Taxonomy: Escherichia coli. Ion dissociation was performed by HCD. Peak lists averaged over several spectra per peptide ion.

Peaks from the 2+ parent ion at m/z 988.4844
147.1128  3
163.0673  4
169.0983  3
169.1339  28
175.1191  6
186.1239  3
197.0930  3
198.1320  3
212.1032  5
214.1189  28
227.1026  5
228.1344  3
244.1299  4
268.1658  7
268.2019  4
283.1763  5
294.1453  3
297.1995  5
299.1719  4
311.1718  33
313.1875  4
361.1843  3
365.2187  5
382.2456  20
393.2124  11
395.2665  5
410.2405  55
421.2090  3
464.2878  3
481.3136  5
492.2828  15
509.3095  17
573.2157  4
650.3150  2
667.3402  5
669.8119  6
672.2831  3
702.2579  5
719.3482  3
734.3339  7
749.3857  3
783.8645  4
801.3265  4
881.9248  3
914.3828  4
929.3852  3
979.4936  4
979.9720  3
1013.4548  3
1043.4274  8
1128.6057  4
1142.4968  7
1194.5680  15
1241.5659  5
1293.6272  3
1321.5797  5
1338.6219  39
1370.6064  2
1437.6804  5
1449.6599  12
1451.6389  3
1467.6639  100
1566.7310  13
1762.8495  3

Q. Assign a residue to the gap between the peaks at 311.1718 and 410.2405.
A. Observed 99.0687, residue mass 99.0684, matched to valine (V).

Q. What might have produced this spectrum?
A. VNPVVPEVVNQVC[Glutathione]FK - near certain, 99%

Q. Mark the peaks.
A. y(1) 147.1128; a(2) 186.1239; b(2)-NH3 197.0930; internal NP 212.1032; b(2) 214.1189; internal PE 227.1026; internal QV 228.1344; a(3) 283.1763; b(3)-NH3 294.1453; b(3) 311.1718; internal VVN 313.1875; a(4) 382.2456; b(4)-NH3 393.2124; b(4) 410.2405; a(5) 481.3136; b(5)-NH3 492.2828; b(5) 509.3095; internal PEVVNQ 667.3402; y(3) 702.2579; y(10)++ 734.3339; y(11)++ 783.8645; y(4) 801.3265; y(13)++ 881.9248; y(5) 929.3852; prec-NH3++ 979.9720; y(6) 1043.4274; y(7) 1142.4968; y(8) 1241.5659; y(9) 1370.6064; y(10)-H2O 1449.6599; y(10) 1467.6639; y(11) 1566.7310; y(13) 1762.8495

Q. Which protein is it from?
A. Aspartate ammonia-lyase (aspA, P0AC38), residues 328 to 342.

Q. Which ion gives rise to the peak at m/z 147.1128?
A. m/z 147.1128: y(1), the last residue (K), charge 1+.